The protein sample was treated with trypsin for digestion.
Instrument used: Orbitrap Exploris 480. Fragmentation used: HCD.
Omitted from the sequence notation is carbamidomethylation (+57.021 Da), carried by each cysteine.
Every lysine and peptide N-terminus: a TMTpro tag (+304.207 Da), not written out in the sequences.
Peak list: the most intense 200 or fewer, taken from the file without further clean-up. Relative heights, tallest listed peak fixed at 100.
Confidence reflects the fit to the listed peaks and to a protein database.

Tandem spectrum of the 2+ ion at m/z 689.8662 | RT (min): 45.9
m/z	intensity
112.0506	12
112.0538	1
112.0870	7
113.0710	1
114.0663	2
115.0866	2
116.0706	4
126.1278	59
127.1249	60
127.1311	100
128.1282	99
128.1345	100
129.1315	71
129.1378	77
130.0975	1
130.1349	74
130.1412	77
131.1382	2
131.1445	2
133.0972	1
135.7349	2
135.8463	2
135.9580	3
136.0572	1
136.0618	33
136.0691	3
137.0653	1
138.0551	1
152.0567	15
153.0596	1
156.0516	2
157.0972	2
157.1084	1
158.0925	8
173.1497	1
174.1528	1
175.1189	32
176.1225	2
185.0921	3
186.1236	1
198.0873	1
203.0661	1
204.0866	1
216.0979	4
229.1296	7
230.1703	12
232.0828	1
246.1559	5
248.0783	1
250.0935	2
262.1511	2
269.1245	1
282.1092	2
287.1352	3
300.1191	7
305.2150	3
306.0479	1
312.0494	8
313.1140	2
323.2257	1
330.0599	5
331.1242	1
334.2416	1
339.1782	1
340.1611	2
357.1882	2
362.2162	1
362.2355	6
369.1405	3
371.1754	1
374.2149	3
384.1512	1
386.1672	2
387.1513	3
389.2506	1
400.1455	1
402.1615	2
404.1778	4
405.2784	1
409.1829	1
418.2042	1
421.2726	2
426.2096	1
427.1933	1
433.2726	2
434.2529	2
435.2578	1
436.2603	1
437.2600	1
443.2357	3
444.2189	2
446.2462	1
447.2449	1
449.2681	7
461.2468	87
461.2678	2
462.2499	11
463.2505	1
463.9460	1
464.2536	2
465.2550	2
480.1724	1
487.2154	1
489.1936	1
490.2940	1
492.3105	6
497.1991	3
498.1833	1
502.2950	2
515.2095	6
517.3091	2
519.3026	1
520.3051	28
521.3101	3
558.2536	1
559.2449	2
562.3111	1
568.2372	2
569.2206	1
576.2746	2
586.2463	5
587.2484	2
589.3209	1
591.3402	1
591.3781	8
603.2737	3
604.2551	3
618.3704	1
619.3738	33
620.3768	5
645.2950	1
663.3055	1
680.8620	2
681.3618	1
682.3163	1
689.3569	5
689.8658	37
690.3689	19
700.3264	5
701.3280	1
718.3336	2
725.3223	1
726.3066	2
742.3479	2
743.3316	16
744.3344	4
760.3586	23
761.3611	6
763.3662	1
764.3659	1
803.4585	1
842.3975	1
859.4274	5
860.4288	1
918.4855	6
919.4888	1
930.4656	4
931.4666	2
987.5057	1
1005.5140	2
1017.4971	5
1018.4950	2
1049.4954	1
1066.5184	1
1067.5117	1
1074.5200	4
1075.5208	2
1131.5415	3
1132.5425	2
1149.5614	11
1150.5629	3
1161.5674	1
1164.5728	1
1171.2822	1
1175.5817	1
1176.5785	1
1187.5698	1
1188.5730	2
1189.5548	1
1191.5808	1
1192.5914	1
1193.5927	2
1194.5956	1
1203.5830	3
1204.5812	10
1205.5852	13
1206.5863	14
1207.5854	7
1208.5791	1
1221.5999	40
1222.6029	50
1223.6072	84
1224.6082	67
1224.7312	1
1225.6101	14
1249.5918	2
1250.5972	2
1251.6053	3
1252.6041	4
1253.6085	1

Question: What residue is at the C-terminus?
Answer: R, that is, arginine.

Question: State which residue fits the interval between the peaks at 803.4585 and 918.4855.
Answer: gap=115.0270; residue=aspartate (D); residue mass=115.0269

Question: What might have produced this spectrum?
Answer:
* GSAVPSDSQAR (confidence 0.99)

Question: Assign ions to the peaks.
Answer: 128.1345 (reporter); 127.1311 (reporter); 128.1282 (reporter); 461.2468 (y4); 129.1378 (reporter); 130.1412 (reporter); 130.1349 (reporter); 129.1315 (reporter); 127.1249 (reporter); 126.1278 (reporter); 689.8658 (precursor^2+); 619.3738 (b4); 175.1189 (y1); 520.3051 (b3); 760.3586 (y7); 690.3689 (precursor^2+ iso1); 743.3316 (y7-17); 462.2499 (y4 iso1); 591.3781 (a4); 158.0925 (y1-17); 449.2681 (b2); 300.1191 (int(PSD)); 229.1296 (y2-17); 112.0870 (imm R-17); 761.3611 (y7 iso1); 918.4855 (b7); 515.2095 (int(PSDSQ)); 362.2355 (b1); 492.3105 (a3); 620.3768 (b4 iso1); 586.2463 (int(PSDSQA)); 859.4274 (y8); 1017.4971 (y10); 246.1559 (y2); 744.3344 (y7-17 iso1); 930.4656 (y9); 374.2149 (y3); 305.2150 (whole tag); 387.1513 (int(PSDS)); 521.3101 (b3 iso1); 443.2357 (y4-18); 287.1352 (int(SQA)); 282.1092 (int(PSD-18)); 559.2449 (y5-17); 131.1382 (reporter); 444.2189 (y4-17); 576.2746 (y5); 742.3479 (y7-18); 131.1445 (reporter); 680.8620 (precursor-18^2+); 1005.5140 (b8); 502.2950 (b3-18); 357.1882 (y3-17); 421.2726 (a2); 402.1615 (int(DSQA)); 587.2484 (int(PSDSQA) iso1); 931.4666 (y9 iso1); 313.1140 (int(DSQ-18)); 176.1225 (y1 iso1); 1018.4950 (y10 iso1); 331.1242 (int(DSQ)); 860.4288 (y8 iso1); 681.3618 (precursor-18^2+ iso1); 919.4888 (b7 iso1); 663.3055 (y6); 157.1084 (y1-18); 803.4585 (b6); 269.1245 (int(SQA-18)); 842.3975 (y8-17); 645.2950 (y6-18); 334.2416 (a1); 987.5057 (b8-18); 463.2505 (y4 iso2)

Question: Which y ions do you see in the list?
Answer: y1, y2, y3, y4, y5, y6, y7, y8, y9 and y10.

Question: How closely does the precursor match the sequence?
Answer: The computed m/z is 689.8659; the error is therefore +0.4 ppm.

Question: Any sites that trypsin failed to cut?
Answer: Count: 0.